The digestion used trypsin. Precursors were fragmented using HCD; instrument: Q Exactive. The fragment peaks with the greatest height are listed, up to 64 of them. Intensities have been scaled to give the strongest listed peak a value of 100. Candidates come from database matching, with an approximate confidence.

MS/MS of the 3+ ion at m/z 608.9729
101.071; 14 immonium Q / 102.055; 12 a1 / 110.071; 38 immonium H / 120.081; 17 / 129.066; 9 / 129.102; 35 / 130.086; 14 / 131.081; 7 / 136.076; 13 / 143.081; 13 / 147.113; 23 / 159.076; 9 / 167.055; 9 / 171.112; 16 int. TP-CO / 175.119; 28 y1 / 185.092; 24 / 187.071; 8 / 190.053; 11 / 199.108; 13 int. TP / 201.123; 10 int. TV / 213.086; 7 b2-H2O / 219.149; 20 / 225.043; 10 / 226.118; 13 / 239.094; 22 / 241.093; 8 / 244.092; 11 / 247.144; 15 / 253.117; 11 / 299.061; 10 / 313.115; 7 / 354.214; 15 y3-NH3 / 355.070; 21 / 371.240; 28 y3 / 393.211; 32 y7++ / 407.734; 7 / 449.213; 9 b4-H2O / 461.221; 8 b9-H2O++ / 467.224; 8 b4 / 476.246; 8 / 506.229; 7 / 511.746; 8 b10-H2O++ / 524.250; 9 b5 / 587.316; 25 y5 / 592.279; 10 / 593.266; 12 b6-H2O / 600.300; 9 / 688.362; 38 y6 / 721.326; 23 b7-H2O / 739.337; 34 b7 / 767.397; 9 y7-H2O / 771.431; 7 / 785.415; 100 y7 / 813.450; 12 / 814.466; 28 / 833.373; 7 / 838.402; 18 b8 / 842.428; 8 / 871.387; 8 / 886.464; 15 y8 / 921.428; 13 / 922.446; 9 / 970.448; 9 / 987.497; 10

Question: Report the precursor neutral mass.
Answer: It comes to 1823.897 Da, via (m/z − 1.00728) × 3.

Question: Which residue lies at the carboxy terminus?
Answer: Arginine (R).

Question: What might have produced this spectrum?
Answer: ETVHGSQVTTPTSEPVR
Match confidence: secure, 99%